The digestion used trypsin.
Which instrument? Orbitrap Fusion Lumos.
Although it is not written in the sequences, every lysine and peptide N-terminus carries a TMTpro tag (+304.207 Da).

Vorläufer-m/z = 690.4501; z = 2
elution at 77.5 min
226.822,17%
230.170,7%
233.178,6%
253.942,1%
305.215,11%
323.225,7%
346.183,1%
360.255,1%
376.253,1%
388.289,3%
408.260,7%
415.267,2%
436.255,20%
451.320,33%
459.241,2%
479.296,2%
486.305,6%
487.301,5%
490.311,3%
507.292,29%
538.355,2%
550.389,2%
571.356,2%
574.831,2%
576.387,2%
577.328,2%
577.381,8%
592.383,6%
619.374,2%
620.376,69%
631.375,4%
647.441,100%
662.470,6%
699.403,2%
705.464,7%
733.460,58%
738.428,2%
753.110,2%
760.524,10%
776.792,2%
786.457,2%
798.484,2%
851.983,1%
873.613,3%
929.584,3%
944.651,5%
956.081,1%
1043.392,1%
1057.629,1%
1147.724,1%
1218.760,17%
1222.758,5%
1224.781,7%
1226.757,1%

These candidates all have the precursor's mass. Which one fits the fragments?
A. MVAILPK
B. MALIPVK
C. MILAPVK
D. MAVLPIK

Choose B, MALIPVK. Matched b and y ion counts: 4 for A, 11 for B, 7 for C and 6 for D.

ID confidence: secure
Explained peaks:
m/z 305.22: intact tag
m/z 408.26: a1
m/z 436.26: b1
m/z 451.32: y1
m/z 479.30: a2
m/z 507.29: b2
m/z 550.39: y2
m/z 592.38: a3
m/z 620.38: b3
m/z 647.44: y3
m/z 705.46: a4
m/z 733.46: b4
m/z 760.52: y4
m/z 873.61: y5
m/z 929.58: b6
m/z 944.65: y6